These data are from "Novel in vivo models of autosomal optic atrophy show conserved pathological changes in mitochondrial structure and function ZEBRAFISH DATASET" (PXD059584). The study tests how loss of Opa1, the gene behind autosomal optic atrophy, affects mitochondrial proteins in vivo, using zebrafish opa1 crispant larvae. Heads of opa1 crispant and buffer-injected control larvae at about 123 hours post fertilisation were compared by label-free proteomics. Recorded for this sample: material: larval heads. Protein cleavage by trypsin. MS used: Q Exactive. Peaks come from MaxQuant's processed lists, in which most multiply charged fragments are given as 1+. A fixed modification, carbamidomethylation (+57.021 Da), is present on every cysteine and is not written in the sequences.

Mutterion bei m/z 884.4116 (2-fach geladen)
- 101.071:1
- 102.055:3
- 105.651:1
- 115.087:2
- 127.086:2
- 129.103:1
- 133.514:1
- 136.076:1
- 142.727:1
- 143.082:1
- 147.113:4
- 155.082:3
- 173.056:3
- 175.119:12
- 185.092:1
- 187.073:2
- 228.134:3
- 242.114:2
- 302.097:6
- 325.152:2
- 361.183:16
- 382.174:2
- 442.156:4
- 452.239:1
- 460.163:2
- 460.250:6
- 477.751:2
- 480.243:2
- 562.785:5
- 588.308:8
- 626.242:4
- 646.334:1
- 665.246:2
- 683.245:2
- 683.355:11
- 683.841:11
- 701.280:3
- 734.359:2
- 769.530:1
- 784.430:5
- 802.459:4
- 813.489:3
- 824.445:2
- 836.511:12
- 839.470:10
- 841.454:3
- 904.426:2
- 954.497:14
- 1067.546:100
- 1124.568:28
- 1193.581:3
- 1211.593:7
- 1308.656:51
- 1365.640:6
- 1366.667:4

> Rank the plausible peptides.
DGETGPSGP[+15.9949]P[+15.9949]GPVGAVGER (90%)

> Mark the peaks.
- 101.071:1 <unassigned>
- 102.055:3 <imm(E)>
- 105.651:1 <unassigned>
- 115.087:2 <unassigned>
- 127.086:2 <int GP-CO>
- 129.103:1 <unassigned>
- 133.514:1 <unassigned>
- 136.076:1 <unassigned>
- 142.727:1 <unassigned>
- 143.082:1 <unassigned>
- 147.113:4 <unassigned>
- 155.082:3 <int GP>
- 173.056:3 <b2>
- 175.119:12 <y1>
- 185.092:1 <int PS>
- 187.073:2 <int GE>
- 228.134:3 <int VGA>
- 242.114:2 <int GPS>
- 302.097:6 <b3>
- 325.152:2 <unassigned>
- 361.183:16 <y3>
- 382.174:2 <unassigned>
- 442.156:4 <b5-H2O>
- 452.239:1 <unassigned>
- 460.163:2 <b5>
- 460.250:6 <y4>
- 477.751:2 <y10^2+>
- 480.243:2 <int P[+15.9949]P[+15.9949]GPV>
- 562.785:5 <y12^2+>
- 588.308:8 <y6>
- 626.242:4 <b7-H2O>
- 646.334:1 <unassigned>
- 665.246:2 <unassigned>
- 683.245:2 <unassigned>
- 683.355:11 <unassigned>
- 683.841:11 <unassigned>
- 701.280:3 <b8>
- 734.359:2 <unassigned>
- 769.530:1 <unassigned>
- 784.430:5 <y8>
- 802.459:4 <unassigned>
- 813.489:3 <unassigned>
- 824.445:2 <unassigned>
- 836.511:12 <unassigned>
- 839.470:10 <unassigned>
- 841.454:3 <y9>
- 904.426:2 <unassigned>
- 954.497:14 <y10>
- 1067.546:100 <y11>
- 1124.568:28 <y12>
- 1193.581:3 <y13-H2O>
- 1211.593:7 <y13>
- 1308.656:51 <y14>
- 1365.640:6 <unassigned>
- 1366.667:4 <unassigned>

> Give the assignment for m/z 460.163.
The signal at m/z 460.163 is annotated b5: the first 5 residues (DGETG), charge 1+.

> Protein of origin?
Collagen type II, alpha 1 (col2a1a, Q2LDA1), residues 639 to 657.

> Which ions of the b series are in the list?
b2, b3, b5 and b8.

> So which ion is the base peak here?
The peak at m/z 1067.546 is the ion y11, which here means the last 11 residues (PPGPVGAVGER), charge 1+.